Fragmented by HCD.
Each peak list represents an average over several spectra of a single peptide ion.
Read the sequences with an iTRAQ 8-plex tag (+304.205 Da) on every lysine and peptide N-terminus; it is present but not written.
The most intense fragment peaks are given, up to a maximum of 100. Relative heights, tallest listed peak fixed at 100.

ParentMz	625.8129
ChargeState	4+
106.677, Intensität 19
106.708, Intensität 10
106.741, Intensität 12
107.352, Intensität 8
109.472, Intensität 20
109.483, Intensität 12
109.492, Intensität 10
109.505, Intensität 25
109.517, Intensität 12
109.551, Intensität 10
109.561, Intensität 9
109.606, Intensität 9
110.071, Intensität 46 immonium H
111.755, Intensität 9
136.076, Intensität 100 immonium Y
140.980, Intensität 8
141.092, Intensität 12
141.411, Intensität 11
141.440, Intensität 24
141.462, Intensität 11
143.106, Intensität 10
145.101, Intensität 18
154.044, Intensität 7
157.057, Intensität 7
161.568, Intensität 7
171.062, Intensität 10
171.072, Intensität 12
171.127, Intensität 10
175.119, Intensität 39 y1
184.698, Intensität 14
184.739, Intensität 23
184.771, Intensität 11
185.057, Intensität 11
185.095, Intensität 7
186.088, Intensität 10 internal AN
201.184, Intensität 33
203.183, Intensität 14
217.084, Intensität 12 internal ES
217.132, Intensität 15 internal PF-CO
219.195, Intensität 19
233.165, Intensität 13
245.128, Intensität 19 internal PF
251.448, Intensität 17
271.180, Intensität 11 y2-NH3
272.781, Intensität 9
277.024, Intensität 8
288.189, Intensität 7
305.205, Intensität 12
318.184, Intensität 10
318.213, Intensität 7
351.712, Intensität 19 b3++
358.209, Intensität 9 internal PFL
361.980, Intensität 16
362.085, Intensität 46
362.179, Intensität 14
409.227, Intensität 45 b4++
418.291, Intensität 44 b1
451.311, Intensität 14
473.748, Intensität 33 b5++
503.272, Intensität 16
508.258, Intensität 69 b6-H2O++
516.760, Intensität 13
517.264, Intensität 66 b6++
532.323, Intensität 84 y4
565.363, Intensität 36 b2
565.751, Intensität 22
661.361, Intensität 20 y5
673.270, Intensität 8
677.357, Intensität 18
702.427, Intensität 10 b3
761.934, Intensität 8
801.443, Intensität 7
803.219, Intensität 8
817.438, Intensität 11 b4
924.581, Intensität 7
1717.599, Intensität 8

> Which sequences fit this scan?
LFHDESLANEDTYEPFLR [0.99]

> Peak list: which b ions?
b1, b2, b3, b4, b5 and b6.

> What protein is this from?
V-type proton ATPase subunit H (VHA-H, Q9LX65), residues 94 to 111.

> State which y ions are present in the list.
y1, y4 and y5.

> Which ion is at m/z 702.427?
m/z 702.427: b3, the first 3 residues (LFH), charge 1+.